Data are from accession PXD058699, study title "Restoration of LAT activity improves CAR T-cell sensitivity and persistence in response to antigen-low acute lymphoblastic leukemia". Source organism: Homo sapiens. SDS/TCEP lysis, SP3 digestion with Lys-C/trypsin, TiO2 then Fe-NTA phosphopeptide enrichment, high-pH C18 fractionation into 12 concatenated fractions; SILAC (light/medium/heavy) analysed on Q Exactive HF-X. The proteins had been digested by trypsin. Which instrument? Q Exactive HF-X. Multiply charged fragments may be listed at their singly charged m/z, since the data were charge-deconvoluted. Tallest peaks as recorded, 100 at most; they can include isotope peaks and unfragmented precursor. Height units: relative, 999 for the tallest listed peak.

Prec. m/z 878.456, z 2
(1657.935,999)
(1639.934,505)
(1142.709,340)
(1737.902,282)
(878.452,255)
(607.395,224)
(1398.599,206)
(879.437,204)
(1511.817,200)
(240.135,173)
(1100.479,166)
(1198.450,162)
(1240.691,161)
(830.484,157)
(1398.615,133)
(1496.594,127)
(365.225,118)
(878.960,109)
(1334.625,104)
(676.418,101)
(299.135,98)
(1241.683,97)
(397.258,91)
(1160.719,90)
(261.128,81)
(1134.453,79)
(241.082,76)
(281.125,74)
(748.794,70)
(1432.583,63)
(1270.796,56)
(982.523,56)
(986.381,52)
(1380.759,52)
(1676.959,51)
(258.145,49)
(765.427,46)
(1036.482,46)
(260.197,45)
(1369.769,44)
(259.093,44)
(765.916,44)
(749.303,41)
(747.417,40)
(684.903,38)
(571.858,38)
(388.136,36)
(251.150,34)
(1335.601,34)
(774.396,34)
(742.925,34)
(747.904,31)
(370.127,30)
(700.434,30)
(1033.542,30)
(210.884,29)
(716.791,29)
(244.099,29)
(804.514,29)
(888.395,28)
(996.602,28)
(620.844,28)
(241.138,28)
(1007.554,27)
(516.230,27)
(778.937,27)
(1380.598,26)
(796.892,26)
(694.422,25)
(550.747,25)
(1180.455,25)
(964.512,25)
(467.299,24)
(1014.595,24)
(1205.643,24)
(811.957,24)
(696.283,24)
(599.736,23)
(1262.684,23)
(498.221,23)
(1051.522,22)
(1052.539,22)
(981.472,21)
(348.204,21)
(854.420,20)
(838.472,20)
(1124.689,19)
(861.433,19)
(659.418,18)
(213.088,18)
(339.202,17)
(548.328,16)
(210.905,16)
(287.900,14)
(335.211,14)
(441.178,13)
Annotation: 241.082 (b2-H2O) | 259.093 (b2) | 260.197 (y2) | 339.202 (internal PLQ) | 348.204 (internal PLH) | 370.127 (b3-H2O) | 388.136 (b3) | 397.258 (y3) | 467.299 (internal KPLQ) | 498.221 (b4-H2O) | 516.230 (b4) | 571.858 (y10-H3PO4++) | 607.395 (y5) | 620.844 (y10++) | 676.418 (y6-H3PO4) | 684.903 (y11++) | 700.434 (y12-H3PO4++) | 774.396 (y6) | 796.892 (b13-NH3++) | 804.514 (y7-H3PO4) | 854.420 (b7) | 964.512 (b8-H2O) | 982.523 (b8) | 1142.709 (y10-H3PO4) | 1240.691 (y10) | 1241.683 (y10 isotope) | 1270.796 (y11-H3PO4) | 1511.817 (b13-H3PO4)
Suggested sequence: EEEKPLQKS[Phospho]PLHIK (0.99)
Monoisotopic mass: 1754.8968 Da
Cleavages seen: 8 of 13
Source protein: Telomere-associated protein RIF1 (RIF1, Q5UIP0)
Organism: Homo sapiens
Order taken from the database: P5-Q7, P10-L11, I13-K14